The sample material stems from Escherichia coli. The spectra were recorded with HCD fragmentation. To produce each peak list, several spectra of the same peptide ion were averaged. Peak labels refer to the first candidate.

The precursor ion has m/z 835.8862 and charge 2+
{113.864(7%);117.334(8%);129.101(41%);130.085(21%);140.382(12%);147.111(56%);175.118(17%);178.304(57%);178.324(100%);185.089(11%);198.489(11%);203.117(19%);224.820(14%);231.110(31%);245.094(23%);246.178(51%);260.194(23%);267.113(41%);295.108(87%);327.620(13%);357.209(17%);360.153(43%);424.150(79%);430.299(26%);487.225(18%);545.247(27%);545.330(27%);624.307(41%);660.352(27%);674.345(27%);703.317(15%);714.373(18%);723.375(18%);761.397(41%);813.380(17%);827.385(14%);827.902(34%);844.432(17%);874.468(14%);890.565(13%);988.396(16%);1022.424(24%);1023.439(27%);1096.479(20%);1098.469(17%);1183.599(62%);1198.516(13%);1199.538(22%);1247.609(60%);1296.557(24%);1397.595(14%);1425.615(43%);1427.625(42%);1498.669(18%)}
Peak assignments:
y1-H2O 129.101
y1-NH3 130.085
y1 147.111
b2-CH4SO 231.110
y2 260.194
a2 267.113
b2 295.108
b3-CH4SO 360.153
b3 424.150
y4 430.299
y5 545.330
y11²⁺ 624.307
y6 660.352
y7 761.397
y8 874.468
y11-CH4SO 1183.599
y11 1247.609
Potential peptides:
#1 M(+15.99)FEPM(+15.99)ELTN(+0.98)DAVIK (very strong)
Chemical formula: C72H115N15O26S2
Calculated monoisotopic mass: 1669.7579 Da
Explained intensity: 46%
Backbone bonds with an ion: 9 of 13
Protein match: Cell division protein FtsZ (ftsZ, P0A9A6)